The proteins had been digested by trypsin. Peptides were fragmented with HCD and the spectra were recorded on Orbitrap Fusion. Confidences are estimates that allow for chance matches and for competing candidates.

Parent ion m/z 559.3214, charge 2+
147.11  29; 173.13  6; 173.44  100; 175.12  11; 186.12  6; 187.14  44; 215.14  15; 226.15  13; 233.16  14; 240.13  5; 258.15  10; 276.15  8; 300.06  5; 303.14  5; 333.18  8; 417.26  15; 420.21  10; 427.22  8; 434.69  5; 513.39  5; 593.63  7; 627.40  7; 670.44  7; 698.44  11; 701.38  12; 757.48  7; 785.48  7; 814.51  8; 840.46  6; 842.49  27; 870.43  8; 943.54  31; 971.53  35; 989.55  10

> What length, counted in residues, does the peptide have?
It contains 10 residues.

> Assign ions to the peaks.
b(9) = 971.53, a(9) = 943.54, y(1) = 147.11, b(8) = 842.49, b(3) = 417.26, a(2) = 233.16, y(7) = 701.38, b(6) = 698.44, y(2)-H2O = 258.15, y(4) = 420.21, y(3) = 333.18, y(2) = 276.15, b(7) = 785.48, a(6) = 670.44, b(5) = 627.40, a(7) = 757.48, y(8)-NH3 = 840.46

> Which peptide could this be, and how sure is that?
#1 FLRPLASGEK 99%

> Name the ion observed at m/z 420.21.
At m/z 420.21 the ion is y(4), which denotes the last 4 residues (SGEK), charge 1+.